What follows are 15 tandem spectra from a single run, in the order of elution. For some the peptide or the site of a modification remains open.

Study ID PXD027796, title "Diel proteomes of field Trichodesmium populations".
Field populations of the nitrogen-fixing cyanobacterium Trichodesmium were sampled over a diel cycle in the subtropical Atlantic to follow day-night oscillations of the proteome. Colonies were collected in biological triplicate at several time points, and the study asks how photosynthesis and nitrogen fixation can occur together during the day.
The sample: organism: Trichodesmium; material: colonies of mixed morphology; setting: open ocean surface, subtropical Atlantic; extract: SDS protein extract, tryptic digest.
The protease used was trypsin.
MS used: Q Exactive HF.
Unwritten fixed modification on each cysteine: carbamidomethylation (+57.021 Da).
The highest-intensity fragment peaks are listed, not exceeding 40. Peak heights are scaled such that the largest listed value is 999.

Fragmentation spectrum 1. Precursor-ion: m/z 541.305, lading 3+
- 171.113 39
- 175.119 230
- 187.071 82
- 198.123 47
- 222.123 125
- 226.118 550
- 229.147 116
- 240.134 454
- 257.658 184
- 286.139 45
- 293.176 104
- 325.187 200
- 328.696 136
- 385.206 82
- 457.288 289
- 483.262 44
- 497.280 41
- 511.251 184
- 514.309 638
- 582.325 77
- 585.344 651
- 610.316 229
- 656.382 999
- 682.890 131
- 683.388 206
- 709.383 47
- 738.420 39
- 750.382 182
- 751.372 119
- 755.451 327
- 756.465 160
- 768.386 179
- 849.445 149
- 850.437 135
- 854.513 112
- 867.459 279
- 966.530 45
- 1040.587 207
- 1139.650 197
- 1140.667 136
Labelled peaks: -
Ranked matches: not identified

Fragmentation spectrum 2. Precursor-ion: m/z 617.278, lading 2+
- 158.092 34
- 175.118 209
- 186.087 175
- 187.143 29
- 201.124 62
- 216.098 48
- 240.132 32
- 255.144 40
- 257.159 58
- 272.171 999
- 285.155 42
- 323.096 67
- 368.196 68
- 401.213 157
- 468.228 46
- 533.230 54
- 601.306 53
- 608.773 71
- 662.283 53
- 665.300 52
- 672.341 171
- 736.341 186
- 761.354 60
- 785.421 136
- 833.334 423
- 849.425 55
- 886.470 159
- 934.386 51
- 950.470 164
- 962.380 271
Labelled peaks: y1 = 175.118, y2 = 272.171, y3 = 401.213, b2 = 186.087, b3 = 323.096, b9 = 833.334, b10 = 962.380, y2-NH3 = 255.144, a2 = 158.092, a10 = 934.386
Ranked matches:
1. NADGLAGPDEPR with a sodium ion in place of a proton (+21.982 Da); the site is not settled (about even, 40%)
2. other (about even, 60%)

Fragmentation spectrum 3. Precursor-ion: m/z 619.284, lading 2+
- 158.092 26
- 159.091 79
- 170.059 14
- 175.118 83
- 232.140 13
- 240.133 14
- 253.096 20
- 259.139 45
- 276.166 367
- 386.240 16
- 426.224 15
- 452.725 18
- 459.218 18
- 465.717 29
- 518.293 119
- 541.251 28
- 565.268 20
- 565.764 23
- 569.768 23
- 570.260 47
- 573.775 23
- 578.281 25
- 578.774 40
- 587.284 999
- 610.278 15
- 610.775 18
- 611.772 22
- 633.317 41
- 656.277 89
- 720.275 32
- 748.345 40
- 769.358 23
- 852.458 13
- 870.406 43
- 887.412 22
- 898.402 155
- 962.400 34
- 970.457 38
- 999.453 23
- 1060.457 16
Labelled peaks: y1 = 175.118, y2 = 276.166, y4 = 518.293, y5 = 633.317, y6 = 748.345, y7(2+) = 452.725, b5 = 720.275, b7 = 962.400, y1-NH3 = 158.092, y2-NH3 = 259.139, y7-NH3 = 887.412, b3-CH4SO = 426.224, b4-CH4SO = 541.251, b5-CH4SO = 656.277, b6-CH4SO = 769.358, b7-CH4SO = 898.402, b8-CH4SO = 999.453, precursor-CH4SO(2+) = 587.284, precursor-H2O(2+) = 610.278, precursor-NH3(2+) = 610.775, W immonium = 159.091
Ranked matches:
1. WM(ox)RDDLETR (more likely than not, 70%)
2. other (less likely, 30%)

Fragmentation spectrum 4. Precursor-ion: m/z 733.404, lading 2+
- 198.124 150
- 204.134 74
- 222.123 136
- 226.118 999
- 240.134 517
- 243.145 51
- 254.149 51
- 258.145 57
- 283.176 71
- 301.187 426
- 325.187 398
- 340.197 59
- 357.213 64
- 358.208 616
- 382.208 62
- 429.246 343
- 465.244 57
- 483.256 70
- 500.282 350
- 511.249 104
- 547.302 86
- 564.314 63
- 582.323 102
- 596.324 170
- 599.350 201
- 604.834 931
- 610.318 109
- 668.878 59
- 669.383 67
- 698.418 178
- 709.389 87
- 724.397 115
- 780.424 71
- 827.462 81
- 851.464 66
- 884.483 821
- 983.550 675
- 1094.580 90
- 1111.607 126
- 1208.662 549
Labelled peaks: y9 = 827.462, y10 = 884.483, y11 = 983.550, y12 = 1111.607, y13 = 1208.662, y13(2+) = 604.834, y14(2+) = 668.878, b2 = 258.145, b4 = 483.256, b5 = 582.323, b11 = 1094.580, y12-H2O(2+) = 547.302, y13-NH3(2+) = 596.324, b2-H2O = 240.134, b4-H2O = 465.244, b5-H2O = 564.314, precursor-H2O(2+) = 724.397, int. PQ-CO = 198.124, int. PQ = 226.118, int. PQV = 325.187, int. PQVG = 382.208, y14(2+) iso1 = 669.383
Ranked matches:
1. EKPQVGE(me)VAAAGPGK(me) (about even, 40%)
2. other (about even, 60%)

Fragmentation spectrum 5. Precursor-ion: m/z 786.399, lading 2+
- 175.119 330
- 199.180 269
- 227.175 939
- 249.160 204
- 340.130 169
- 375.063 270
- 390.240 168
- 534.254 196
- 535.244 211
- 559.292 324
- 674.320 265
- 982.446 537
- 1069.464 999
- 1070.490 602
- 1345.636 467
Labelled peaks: y1 = 175.119, y5 = 559.292, y6 = 674.320, y9 = 982.446, y10 = 1069.464, y10(2+) = 535.244, y12 = 1345.636, b2 = 227.175, b3 = 390.240, b10-NH3(2+) = 534.254, a2 = 199.180
Ranked matches:
1. ILYISGNHDANAQR (almost certain, 99%)

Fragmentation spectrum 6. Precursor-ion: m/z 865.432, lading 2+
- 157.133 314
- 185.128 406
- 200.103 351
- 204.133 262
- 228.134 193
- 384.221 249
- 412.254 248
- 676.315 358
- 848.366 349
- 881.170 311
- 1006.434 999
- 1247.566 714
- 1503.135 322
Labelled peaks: y2 = 204.133, y6 = 676.315, y8 = 848.366, y10 = 1006.434, y13 = 1247.566, b2 = 185.128, b4 = 384.221, a2 = 157.133, int. AQ = 200.103, int. QV = 228.134, int. IAQV = 412.254
Ranked matches:
1. AIAQVGAISAGN(deam)DEEVGK (highly likely, 90%)

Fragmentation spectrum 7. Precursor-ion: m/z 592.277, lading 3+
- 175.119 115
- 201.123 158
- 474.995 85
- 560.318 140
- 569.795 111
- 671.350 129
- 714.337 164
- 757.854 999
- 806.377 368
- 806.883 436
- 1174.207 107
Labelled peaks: y1 = 175.119, y5 = 560.318, y10(2+) = 569.795, y13(2+) = 714.337, y14(2+) = 757.854, y15(2+) = 806.377, y6-NH3 = 671.350, int. SL = 201.123, y15(2+) iso1 = 806.883
Ranked matches:
1. YPSSSDLESVQGSLQR and a sodium ion in place of a proton (+21.982 Da), position not fixed by the fragments (about even, 40%)
2. other (about even, 60%)

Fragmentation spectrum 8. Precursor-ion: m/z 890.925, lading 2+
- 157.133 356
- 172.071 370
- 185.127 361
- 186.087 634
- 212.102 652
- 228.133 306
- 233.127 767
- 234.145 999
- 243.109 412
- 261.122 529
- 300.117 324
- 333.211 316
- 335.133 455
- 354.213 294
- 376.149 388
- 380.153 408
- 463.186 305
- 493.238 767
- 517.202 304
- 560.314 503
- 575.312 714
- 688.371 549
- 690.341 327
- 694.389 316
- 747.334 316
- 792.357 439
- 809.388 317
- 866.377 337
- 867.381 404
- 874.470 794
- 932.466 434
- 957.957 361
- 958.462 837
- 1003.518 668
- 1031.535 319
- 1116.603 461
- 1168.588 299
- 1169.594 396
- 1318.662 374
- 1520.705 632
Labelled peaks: y5 = 560.314, y6 = 688.371, y8 = 874.470, y9 = 1003.518, y10 = 1116.603, y12 = 1318.662, y14 = 1520.705, y15(2+) = 809.388, b2 = 261.122, b3 = 376.149, b4 = 463.186, b2-H2O = 243.109, a2 = 233.127, int. PS(fo)S = 300.117
Ranked matches:
1. YPS(fo)SSDLESVQGSLQR (more likely than not, 65%)
2. YPSS(fo)SDLESVQGSLQR (less likely, 25%)
Too few site-determining ions to place the modification firmly.

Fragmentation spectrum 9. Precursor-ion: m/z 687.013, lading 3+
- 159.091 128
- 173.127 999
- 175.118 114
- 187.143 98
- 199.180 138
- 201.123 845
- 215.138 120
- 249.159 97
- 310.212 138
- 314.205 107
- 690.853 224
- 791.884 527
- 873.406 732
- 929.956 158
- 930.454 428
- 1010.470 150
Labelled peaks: y9 = 1010.470, y12(2+) = 690.853, y14(2+) = 791.884, y15(2+) = 873.406, y16(2+) = 929.956, b2 = 201.123, b3 = 314.205, a2 = 173.127
Ranked matches:
1. SLLYSDVTR(me)PGGNMYTTR(me) (less likely, 30%)
2. other (more likely than not, 70%)

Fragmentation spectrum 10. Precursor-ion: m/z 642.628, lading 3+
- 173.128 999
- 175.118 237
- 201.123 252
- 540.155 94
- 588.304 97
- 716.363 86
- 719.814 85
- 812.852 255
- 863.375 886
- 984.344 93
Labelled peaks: y1 = 175.118, y5 = 588.304, y6 = 716.363, y12(2+) = 719.814, y14(2+) = 812.852, y15(2+) = 863.375, b2 = 201.123, b9 = 984.344, a2 = 173.128
Ranked matches:
1. TVTGEDDEDLIQQIGDR + a sodium ion in place of a proton (+21.982 Da) (site open) (about even, 40%)
2. other (about even, 60%)

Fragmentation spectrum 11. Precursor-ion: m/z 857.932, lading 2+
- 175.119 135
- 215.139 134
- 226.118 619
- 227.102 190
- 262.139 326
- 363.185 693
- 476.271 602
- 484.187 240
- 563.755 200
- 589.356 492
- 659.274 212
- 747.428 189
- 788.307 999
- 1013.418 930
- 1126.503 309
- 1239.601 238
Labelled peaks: y2 = 262.139, y3 = 363.185, y4 = 476.271, y5 = 589.356, b6 = 659.274, b7 = 788.307, b9 = 1013.418, b10 = 1126.503, b11 = 1239.601, int. IT = 215.139, int. PQ = 226.118, int. EP = 227.102
Ranked matches:
1. M(ox)E(-h2o)ASLEEPQILITDK (less likely, 30%)
2. M(ox)EASLE(-h2o)EPQILITDK (less likely, 25%)
3. M(ox)EAS(-h2o)LEEPQILITDK (less likely, 25%)
4. M(ox)EASLEE(-h2o)PQILITDK (less likely, 10%)
Too few site-determining ions to place the modification firmly.

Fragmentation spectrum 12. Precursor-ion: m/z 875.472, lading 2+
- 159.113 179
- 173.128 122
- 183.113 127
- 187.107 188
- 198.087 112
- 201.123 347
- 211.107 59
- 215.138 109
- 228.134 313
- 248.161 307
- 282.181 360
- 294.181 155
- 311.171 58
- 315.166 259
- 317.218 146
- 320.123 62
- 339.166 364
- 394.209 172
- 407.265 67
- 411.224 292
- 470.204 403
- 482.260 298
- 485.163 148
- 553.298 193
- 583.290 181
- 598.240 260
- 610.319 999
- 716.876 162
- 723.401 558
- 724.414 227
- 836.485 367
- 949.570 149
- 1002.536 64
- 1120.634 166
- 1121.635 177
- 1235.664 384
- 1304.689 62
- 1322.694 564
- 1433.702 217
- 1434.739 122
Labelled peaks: y2 = 248.161, y3 = 411.224, y4 = 482.260, y5 = 553.298, y6 = 610.319, y7 = 723.401, y8 = 836.485, y9 = 949.570, y11 = 1120.634, y12 = 1235.664, y13 = 1322.694, b2 = 201.123, y13-H2O = 1304.689, y14-H2O(2+) = 716.876, b2-H2O = 183.113, b3-H2O = 282.181, a2 = 173.128, int. SV-CO = 159.113, int. SV = 187.107, int. VQ = 228.134, int. SVQ = 315.166, y11 iso1 = 1121.635
Ranked matches:
1. ISVQSN(deam)GNLLIGAAYTK (highly likely, 95%)

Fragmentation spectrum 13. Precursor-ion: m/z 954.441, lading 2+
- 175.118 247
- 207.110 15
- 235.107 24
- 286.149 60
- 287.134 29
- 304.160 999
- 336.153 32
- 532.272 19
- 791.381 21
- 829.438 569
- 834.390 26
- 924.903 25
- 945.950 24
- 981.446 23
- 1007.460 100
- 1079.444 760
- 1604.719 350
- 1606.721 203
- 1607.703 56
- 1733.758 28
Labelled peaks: y1 = 175.118, y2 = 304.160, y4 = 532.272, y7 = 829.438, b2 = 235.107, b3 = 336.153, b10 = 1079.444, b15 = 1604.719, b16 = 1733.758, y2-H2O = 286.149, y2-NH3 = 287.134, a2 = 207.110
Ranked matches:
1. YATYAMLAGDPSILDER plus a sodium ion in place of a proton (+21.982 Da), site not determined (about even, 40%)
2. other (about even, 60%)

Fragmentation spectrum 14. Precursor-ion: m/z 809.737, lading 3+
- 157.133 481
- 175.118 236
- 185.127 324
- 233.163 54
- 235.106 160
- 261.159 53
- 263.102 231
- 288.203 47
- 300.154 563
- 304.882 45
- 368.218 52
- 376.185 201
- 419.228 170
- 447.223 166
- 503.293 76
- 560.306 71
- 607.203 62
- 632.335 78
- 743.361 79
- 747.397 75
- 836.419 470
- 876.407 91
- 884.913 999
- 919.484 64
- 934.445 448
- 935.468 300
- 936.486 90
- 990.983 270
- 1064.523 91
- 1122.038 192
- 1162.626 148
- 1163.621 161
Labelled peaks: y1 = 175.118, y2 = 288.203, y4 = 503.293, y5 = 632.335, y7 = 836.419, y10 = 1162.626, y12(2+) = 743.361, y15(2+) = 884.913, y16(2+) = 934.445, y17(2+) = 990.983, y18(2+) = 1064.523, y19(2+) = 1122.038, b2 = 185.127, b3 = 300.154, b4 = 447.223, b5 = 560.306, y15-NH3(2+) = 876.407, a2 = 157.133, a4 = 419.228, int. FI-CO = 233.163, int. DF-CO = 235.106, int. FI = 261.159, int. DF = 263.102, int. LDF = 376.185, y10 iso1 = 1163.621
Ranked matches:
1. ALDFIVPGEWDNLVGFENTIR + a sodium ion in place of a proton (+21.982 Da) (site open) (highly likely, 90%)

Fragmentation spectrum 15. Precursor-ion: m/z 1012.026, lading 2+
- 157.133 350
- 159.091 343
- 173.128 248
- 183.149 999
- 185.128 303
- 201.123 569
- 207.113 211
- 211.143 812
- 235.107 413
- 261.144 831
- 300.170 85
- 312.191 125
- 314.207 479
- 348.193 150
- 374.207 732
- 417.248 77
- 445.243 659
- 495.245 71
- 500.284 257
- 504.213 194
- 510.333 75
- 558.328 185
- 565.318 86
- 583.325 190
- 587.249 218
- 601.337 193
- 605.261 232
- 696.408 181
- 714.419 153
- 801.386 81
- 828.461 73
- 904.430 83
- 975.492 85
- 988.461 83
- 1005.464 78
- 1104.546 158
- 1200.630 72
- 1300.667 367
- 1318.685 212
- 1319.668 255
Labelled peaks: y2 = 261.144, y4 = 495.245, b2 = 201.123, b3 = 314.207, b4 = 500.284, b5 = 601.337, b6 = 714.419, b7 = 828.461, b8 = 975.492, b9 = 1104.546, b11 = 1318.685, b5-H2O = 583.325, b6-H2O = 696.408, b11-H2O = 1300.667, a2 = 173.128, int. AI-CO = 157.133, int. PI-CO = 183.149, int. AI = 185.128, int. YA-CO = 207.113, int. PI = 211.143, int. YA = 235.107, int. IW = 300.170, int. LTP = 312.191, int. IYA = 348.193, int. PIY = 374.207, int. PIYA = 445.243, int. LNM(ox)E = 504.213, int. PIYAI = 558.328, W immonium = 159.091
Ranked matches:
1. SLIWTLNM(ox)ELTPIYAIE (almost certain, 99%)